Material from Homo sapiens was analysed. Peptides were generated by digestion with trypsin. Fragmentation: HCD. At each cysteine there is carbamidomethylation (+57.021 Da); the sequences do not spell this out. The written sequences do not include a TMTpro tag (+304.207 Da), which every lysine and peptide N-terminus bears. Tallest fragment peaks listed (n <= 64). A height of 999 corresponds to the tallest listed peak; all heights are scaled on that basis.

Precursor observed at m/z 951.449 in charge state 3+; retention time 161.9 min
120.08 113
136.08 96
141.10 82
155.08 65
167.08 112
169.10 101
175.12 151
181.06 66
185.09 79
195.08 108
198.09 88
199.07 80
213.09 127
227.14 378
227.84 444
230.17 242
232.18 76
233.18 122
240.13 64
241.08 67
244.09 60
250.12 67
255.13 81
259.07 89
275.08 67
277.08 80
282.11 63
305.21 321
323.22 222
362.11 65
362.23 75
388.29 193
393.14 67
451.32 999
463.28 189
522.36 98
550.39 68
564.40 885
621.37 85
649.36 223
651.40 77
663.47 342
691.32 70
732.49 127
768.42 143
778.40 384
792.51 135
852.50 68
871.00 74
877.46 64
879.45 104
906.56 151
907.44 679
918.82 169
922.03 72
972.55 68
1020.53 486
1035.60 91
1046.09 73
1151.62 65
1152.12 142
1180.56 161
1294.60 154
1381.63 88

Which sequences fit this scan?
GTWEELCNSCEM(+15.99)ENEVLK
Match probability: 0.99
Other contenders: n/a

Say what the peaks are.
int. EN 244.09
int. EM(+15.99)-H2O 259.07
int. CN 275.08
int. EM(+15.99) 277.08
whole tag 305.21
int. CNS 362.11
b1 362.23
y1 451.32
b2 463.28
y2 564.40
a3 621.37
b3 649.36
y3 663.47
b4 778.40
y4 792.51
a5 879.45
y5 906.56
b5 907.44
b6 1020.53
y6 1035.60
b7 1180.56
b8 1294.60
b9 1381.63

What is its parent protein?
Fatty acid CoA ligase Acsl3 (ACSL3, O95573), residues 643 to 660.

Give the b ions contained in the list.
b1, b2, b3, b4, b5, b6, b7, b8 and b9.